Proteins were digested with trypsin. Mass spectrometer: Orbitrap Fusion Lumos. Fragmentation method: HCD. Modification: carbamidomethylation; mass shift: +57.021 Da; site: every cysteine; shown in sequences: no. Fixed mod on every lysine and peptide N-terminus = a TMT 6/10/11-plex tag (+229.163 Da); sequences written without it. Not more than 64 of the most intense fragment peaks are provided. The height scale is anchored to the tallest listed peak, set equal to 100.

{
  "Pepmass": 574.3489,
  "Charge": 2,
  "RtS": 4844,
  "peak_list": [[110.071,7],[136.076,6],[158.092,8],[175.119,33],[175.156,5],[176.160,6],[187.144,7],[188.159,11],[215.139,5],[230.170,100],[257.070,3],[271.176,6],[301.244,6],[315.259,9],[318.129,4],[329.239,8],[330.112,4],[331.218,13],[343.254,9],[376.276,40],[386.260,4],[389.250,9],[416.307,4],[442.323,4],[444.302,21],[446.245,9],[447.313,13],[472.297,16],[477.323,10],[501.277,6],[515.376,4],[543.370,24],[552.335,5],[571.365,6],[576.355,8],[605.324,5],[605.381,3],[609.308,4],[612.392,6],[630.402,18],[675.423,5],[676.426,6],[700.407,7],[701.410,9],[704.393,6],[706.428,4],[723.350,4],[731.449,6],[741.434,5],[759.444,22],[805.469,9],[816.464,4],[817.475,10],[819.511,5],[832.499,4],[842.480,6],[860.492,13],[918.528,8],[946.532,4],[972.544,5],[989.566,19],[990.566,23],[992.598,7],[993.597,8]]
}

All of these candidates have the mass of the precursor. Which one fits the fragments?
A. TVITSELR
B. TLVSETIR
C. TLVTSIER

B, i.e. TLVSETIR. b and y ions that find a matching peak: 7 for A, 11 for B and 8 for C.

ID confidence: firm, 99%
What each peak is: 158.09: y1-NH3; 175.12: y1; 230.17: tag ion; 271.18: y2-NH3; 318.13: internal SET; 331.22: b1; 389.25: y3; 416.31: a2; 444.30: b2; 515.38: a3; 543.37: b3; 605.32: y5; 612.39: b4-H2O; 630.40: b4; 704.39: y6; 731.45: a5; 741.43: b5-H2O; 759.44: b5; 817.48: y7; 832.50: a6; 842.48: b6-H2O; 860.49: b6